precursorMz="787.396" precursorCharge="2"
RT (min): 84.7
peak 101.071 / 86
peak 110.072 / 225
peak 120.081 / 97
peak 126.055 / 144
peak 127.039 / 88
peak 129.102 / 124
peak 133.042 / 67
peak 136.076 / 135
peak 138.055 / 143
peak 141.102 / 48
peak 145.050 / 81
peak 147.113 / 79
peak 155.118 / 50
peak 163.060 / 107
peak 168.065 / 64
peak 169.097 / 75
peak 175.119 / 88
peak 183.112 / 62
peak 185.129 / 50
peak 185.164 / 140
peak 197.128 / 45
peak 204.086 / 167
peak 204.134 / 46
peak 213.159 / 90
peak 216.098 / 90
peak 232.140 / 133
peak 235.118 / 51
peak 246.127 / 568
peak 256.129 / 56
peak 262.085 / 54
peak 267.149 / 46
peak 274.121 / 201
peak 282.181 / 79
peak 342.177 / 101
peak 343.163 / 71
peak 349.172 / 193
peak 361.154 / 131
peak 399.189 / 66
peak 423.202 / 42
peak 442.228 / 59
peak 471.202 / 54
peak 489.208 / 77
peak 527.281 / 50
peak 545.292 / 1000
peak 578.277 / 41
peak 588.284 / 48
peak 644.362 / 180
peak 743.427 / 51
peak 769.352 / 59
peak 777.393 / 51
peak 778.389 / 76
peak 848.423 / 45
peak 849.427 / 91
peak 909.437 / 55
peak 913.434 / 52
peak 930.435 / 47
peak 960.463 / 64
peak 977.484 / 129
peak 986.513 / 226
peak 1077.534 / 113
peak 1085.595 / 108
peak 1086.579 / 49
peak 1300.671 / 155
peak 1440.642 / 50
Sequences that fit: {"C(cam)LSQVDQVVPVSDK": "high"}
PTMs: carbamidomethylation on C1
Formula: C66H112N18O24S
Theoretical neutral mass: 1572.7818 Da
Explained intensity: 54%
Protein match: AAEL003315-PA (AaeL_AAEL003315, Q17FS2)
Species: Aedes aegypti
Observed mass: 1572.777 Da
Residues whose order the peaks leave open: C1-L2, D6-Q7, P10-V11, S12-D13
Identified fragments:
| m/z | ion |
|---|---|
| 147.113 | y1 |
| 349.172 | y3 |
| 545.292 | y5 |
| 644.362 | y6 |
| 743.427 | y7 |
| 986.513 | y9 |
| 1085.595 | y10 |
| 1300.671 | y12 |
| 274.121 | b2 |
| 361.154 | b3 |
| 489.208 | b4 |
| 588.284 | b5 |
| 930.435 | b8 |
| 129.102 | y1-H2O |
| 527.281 | y5-H2O |
| 471.202 | b4-H2O |
| 133.042 | a1 |
| 246.127 | a2 |
| 778.389 | precursor-H2O^2+ |
| 197.128 | internal VP |
| 216.098 | internal SQ |
| 343.163 | internal QVD |
| 399.189 | internal PVSD |
| 442.228 | internal VDQV |
| 101.071 | imm. Q |

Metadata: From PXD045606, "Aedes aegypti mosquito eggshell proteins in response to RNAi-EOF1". Source organism: Aedes aegypti aegypti. Sample details: material: eggshell from mature ovarian follicles; extract: 6 M guanidine hydrochloride extraction, gel band; time: 4 days after blood meal. Cleaved with trypsin. Which instrument? Q Exactive Plus.